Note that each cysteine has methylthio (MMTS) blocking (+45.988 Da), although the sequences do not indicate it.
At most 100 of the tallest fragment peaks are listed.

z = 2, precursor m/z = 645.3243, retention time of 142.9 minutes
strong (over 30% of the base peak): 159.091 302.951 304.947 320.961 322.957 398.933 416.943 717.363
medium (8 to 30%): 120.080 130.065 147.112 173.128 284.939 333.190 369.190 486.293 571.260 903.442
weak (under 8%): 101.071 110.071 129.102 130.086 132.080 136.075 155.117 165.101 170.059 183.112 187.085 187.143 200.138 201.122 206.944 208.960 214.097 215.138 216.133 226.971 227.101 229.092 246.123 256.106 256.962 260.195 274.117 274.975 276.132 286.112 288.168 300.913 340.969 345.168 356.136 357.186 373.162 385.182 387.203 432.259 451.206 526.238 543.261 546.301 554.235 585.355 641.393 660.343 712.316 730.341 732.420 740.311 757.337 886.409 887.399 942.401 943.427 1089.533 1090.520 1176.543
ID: LSWWGNNVWK (very strong, 99%)
PTMs: none
Monoisotopic mass: 1288.6353 Da
Precursor mass error: -1.0 ppm
Bonds covered: 9 of 9
Measured neutral mass: 1288.634 Da
Fragment assignments:
m/z 129.102: y1-H2O+
m/z 130.086: y1-NH3+
m/z 147.112: y1+
m/z 159.091: imm(W)
m/z 173.128: a2+
m/z 183.112: b2-H2O+
m/z 201.122: b2+
m/z 286.112: int. GNN
m/z 333.190: y2+
m/z 369.190: b3-H2O+
m/z 385.182: int. GNNV
m/z 387.203: b3+
m/z 432.259: y3+
m/z 546.301: y4+
m/z 660.343: y5+
m/z 717.363: y6+
m/z 886.409: y7-NH3+
m/z 903.442: y7+
m/z 1176.543: y9+

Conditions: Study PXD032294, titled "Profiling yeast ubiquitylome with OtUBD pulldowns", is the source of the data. Material from Saccharomyces cerevisiae was analysed. Conditions of this sample: material: whole cell lysate, affinity pulldown eluate; medium: YPD; time: mid-exponential phase. Digestion was done with trypsin. MS/MS acquired on Q Exactive.